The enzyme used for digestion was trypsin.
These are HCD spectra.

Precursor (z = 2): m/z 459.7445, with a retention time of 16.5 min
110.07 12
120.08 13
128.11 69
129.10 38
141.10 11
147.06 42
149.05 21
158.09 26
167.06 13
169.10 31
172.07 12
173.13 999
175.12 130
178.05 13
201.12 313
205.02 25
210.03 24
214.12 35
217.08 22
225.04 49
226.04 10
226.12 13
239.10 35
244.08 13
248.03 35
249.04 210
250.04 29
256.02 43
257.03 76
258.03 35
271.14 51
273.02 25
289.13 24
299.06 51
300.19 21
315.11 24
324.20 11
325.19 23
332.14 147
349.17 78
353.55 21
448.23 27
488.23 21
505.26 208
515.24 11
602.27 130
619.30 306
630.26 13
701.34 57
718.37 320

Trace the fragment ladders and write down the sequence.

Precursor m/z = 459.7445, charge = 2+, neutral mass = 917.474 Da.

The y-ion series, read from the C-terminus, with a start of 19.018 (water plus a proton):
y1 175.12: +156.10 = R
y 349.17: +174.05 = a gap consistent with S + S
y 448.23: +99.06 = V
y 505.26: +57.03 = G
y 619.30: +114.04 = N
y 718.37: +99.07 = V
How far from the last y ion to MH+? 200.11 = possibly L/I + S, or T + V

Series: b; read from: N-terminus; start: a proton (1.007):
b2 201.12: +200.11 = possibly L/I + S, or T + V
b3 300.19: +99.07 = V

These singly charged ions give only part of the sequence: {200.11}VNGV{174.05}R.

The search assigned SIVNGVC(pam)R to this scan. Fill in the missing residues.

200.11: SI, 200.116 by calculation
174.05: C(pam), 174.046 by calculation
Calculated mass 917.475 Da; observed 917.474 Da.

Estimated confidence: strong, 90%
Annotated peaks: a2 at 173.13 | y6 at 718.37 | b2 at 201.12 | y5 at 619.30 | y4 at 505.26 | y2-17 at 332.14 | y1 at 175.12 | y5-17 at 602.27 | y2 at 349.17 | y6-17 at 701.34 | int. VNG at 271.14 | int. VN at 214.12 | y3 at 448.23 | y1-17 at 158.09 | b3 at 300.19 | y4-17 at 488.23 | int. NG at 172.07